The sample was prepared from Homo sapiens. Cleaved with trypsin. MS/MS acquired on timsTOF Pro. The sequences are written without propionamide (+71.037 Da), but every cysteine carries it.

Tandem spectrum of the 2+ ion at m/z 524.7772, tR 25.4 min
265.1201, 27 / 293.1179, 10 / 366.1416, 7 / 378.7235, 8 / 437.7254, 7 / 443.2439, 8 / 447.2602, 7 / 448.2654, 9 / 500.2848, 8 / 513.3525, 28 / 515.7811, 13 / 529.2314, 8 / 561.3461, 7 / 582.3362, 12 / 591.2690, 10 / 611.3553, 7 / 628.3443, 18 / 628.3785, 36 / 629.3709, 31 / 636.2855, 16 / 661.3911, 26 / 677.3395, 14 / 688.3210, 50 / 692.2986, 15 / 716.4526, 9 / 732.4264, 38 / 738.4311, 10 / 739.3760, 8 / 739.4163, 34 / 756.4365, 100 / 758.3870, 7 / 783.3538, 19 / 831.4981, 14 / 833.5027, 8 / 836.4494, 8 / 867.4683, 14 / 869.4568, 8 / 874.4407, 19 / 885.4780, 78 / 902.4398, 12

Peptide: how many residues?
8 residues.

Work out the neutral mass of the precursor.
1047.540 Da, the result of (m/z minus 1.00728) times 2.

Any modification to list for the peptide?
No modifications to list.

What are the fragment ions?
{"513.35": "y4", "628.38": "y5", "756.44": "y6", "378.72": "y6^2+", "885.48": "y7", "443.24": "y7^2+", "293.12": "b2", "692.30": "b5", "902.44": "b7", "611.36": "y5-NH3", "738.43": "y6-H2O", "739.42": "y6-NH3", "867.47": "y7-H2O", "265.12": "a2", "874.44": "a7"}

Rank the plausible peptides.
YEQDRPLK
How sure: 99%